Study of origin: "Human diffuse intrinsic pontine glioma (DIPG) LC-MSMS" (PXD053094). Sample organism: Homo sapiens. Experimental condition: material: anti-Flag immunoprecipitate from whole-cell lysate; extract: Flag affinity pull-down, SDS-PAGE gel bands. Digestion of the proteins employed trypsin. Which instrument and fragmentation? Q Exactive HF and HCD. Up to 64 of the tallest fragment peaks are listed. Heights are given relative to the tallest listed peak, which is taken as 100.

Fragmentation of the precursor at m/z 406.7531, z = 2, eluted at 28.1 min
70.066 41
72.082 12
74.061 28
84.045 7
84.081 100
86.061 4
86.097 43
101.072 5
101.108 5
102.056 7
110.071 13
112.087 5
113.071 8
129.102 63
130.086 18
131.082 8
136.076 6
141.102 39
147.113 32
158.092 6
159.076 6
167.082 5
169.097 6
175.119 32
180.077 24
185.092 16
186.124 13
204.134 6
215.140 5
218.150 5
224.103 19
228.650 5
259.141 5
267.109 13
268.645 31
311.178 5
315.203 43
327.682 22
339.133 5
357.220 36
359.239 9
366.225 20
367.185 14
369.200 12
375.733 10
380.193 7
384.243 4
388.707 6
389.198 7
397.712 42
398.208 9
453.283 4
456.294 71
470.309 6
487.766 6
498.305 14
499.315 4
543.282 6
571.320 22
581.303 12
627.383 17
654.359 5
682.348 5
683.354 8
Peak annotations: [(147.11, "y1 +K"), (218.15, "y2 +A"), (315.20, "y3 +P"), (627.38, "y7"), (186.12, "b1 +[Carbamidomethyl]-K"), (498.31, "b5"), (129.10, "y1-H2O"), (130.09, "y1-NH3"), (470.31, "a5"), (70.07, "imm(P)"), (84.08, "imm(K-NH3)"), (86.10, "imm(L/I)"), (101.11, "imm(K)")]
Ranking:
#1 [Carbamidomethyl]-KGAAIPAK - more likely than not, 75%
Measured neutral mass: 811.492 Da